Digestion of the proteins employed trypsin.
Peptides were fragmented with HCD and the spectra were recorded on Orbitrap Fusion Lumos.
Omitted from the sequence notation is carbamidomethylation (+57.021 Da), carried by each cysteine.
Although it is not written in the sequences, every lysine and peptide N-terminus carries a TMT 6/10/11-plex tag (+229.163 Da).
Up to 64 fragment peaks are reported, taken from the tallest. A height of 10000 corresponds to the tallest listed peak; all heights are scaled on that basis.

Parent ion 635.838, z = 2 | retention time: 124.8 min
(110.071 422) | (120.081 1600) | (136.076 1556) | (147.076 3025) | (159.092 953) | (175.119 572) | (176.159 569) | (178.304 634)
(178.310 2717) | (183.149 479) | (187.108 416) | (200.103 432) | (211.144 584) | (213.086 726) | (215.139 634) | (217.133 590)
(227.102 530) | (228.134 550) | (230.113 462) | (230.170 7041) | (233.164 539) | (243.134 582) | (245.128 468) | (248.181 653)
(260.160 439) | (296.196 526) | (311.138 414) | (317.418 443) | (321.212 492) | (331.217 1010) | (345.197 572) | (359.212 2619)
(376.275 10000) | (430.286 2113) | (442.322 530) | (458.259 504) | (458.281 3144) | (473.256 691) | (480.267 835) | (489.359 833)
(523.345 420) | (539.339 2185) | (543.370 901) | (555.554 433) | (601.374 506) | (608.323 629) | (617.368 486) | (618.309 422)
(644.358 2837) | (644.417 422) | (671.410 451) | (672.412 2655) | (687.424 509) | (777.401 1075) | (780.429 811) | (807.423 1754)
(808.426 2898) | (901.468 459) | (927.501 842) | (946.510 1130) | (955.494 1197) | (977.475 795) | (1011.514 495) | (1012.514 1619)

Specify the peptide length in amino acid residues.
Its length is 8 residues.

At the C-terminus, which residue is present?
Glutamine, Q.

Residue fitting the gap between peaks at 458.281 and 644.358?
The observed gap, 186.077, agrees with the residue mass of tryptophan (W), 186.079.

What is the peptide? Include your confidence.
EVWYFGLQ
Confidence: 99%
Other candidates: none

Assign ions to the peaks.
cleaved tag = 230.170, b2 = 458.281, y1 = 147.076, b3 = 644.358, b1 = 359.212, a2 = 430.286, b4 = 807.423, F immonium = 120.081, Y immonium = 136.076, a1 = 331.217, W immonium = 159.092, y2-NH3 = 243.134, b6 = 1011.514, y2 = 260.160

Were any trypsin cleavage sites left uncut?
Zero missed sites.

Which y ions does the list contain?
y1 and y2.